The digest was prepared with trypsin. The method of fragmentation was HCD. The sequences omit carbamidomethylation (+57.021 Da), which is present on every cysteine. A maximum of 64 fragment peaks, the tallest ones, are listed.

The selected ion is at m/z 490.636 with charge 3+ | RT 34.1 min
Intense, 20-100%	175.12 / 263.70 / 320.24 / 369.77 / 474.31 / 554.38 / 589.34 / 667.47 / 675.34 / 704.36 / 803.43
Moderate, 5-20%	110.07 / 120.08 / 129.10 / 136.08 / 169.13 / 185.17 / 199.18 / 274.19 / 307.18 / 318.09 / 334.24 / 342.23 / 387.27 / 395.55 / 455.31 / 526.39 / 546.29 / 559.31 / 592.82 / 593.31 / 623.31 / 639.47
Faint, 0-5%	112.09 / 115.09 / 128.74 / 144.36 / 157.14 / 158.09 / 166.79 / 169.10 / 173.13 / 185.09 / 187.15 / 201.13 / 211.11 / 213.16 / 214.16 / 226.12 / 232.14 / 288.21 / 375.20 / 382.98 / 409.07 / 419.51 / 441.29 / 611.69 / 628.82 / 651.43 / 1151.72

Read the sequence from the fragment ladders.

The 3+ precursor ion, m/z 490.636, has neutral mass 1468.886 Da.

y series (read from the C-terminus; start 19.018, water plus a proton):
y1 175.12: +156.10 = R
y2 274.19: +99.07 = V
y3 387.27: +113.08 = L/I
y4 474.31: +87.04 = S
y5 589.34: +115.03 = D
y6 704.36: +115.02 = D
y7 803.43: +99.07 = V
Remainder from the last y ion to MH+: 666.46 = a gap of unknown composition

b series (read from the N-terminus; start 1.007, a proton):
b? 342.23: +341.22 = a gap of unknown composition
b? 455.31: +113.08 = L/I
b? 554.38: +99.07 = V
b? 667.47: +113.09 = L/I

That gives [341.22 Da]LVLVDDSLVR; these steps do not settle the rest. L is written for L/I.

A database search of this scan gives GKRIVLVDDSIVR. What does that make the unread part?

- GKR: calculated 341.218, observed 341.22
Its calculated mass is 1468.873 Da, and the precursor gives 1468.886.

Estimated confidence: high
Interpreted peaks: 175.12 (y1), 274.19 (y2), 387.27 (y3), 474.31 (y4), 589.34 (y5), 704.36 (y6), 803.43 (y7), 342.23 (b3), 455.31 (b4), 554.38 (b5), 667.47 (b6), 334.24 (b6 2+), 441.29 (b8 2+), 158.09 (y1-NH3), 169.10 (b2-NH3), 526.39 (a5), 639.47 (a6), 173.13 (SI-CO internal), 185.17 (IV-CO internal), 201.13 (SI internal), 213.16 (IV internal), 318.09 (DDS internal), 112.09 (imm R-NH3)